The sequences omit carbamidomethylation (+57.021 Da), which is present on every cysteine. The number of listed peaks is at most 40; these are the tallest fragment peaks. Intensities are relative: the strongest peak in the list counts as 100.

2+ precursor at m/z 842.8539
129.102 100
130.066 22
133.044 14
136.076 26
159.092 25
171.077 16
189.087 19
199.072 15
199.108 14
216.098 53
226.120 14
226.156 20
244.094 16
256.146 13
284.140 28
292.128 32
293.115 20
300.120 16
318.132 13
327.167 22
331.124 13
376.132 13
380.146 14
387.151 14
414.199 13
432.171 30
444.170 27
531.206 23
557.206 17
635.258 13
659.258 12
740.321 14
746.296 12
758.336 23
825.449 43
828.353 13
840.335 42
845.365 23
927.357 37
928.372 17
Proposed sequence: TSENPTQSPWCSQY
Conf.: strong
PTMs: only the fixed ones
Chemical formula: C71H101N19O27S
Calculated mass: 1683.6835 Da
Precursor mass error: +5.8 ppm
Matched intensity: 57%
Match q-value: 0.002
Residues the ladder does not order: T1-S2, P5-Q7, P9-W10, C11-Y14
Ions assigned:
129.102 100 unassigned
130.066 22 unassigned
133.044 14 C(cam) immonium
136.076 26 Y immonium
159.092 25 W immonium
171.077 16 b2-18
189.087 19 b2
199.072 15 unassigned
199.108 14 unassigned
216.098 53 unassigned
226.120 14 unassigned
226.156 20 unassigned
244.094 16 unassigned
256.146 13 unassigned
284.140 28 unassigned
292.128 32 y2-18
293.115 20 y2-17
300.120 16 b3-18
318.132 13 b3
327.167 22 int PTQ
331.124 13 int SEN
376.132 13 int CSQ
380.146 14 y3-17
387.151 14 unassigned
414.199 13 int PTQS
432.171 30 b4
444.170 27 int PWC
531.206 23 int SPWC
557.206 17 y4
635.258 13 unassigned
659.258 12 int PWCSQ
740.321 14 b7-18
746.296 12 unassigned
758.336 23 b7
825.449 43 unassigned
828.353 13 b8-17
840.335 42 y6
845.365 23 b8
927.357 37 y7
928.372 17 unassigned

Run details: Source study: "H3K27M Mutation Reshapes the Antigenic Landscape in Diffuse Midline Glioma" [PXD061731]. The sample is from Homo sapiens. Sample conditions: strain: BT245; material: cells; genotype: H3K27M knockout (mutant H3F3A allele disrupted); health: diffuse midline glioma, H3K27-altered; treatment: untreated; medium: tumour stem medium; extract: HLA class I immunoprecipitation (W6/32). Measurement was carried out with no protease digestion. The fragmentation method was HCD, and the measurements were made on Orbitrap Exploris 480.